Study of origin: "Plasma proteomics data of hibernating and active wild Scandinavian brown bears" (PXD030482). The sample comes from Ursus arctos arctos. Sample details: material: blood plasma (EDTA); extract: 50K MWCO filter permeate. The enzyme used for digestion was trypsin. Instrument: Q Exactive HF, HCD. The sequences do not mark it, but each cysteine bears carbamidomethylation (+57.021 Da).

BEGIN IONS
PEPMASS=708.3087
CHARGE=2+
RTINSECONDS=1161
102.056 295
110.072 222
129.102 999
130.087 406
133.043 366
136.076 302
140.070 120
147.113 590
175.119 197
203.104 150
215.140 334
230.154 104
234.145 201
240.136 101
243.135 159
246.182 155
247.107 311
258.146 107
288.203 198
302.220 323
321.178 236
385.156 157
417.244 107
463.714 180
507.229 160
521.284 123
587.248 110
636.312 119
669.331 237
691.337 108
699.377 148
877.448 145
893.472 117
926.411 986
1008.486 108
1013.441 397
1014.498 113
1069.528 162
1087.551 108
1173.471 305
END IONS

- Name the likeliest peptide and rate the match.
  ELCSPCHDELR
Confidence: confident, 99%
Also possible: nothing close

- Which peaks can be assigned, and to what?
  a1+: 102.056
H immonium: 110.072
C(cam) immonium: 133.043
y1+: 175.119
a2+: 215.140
b2+: 243.135
y2+: 288.203
b3-H2O+: 385.156
y3+: 417.244
y7++: 463.714
y8++: 507.229
b5+: 587.248
y5+: 669.331
y7+: 926.411
y8+: 1013.441
y9+: 1173.471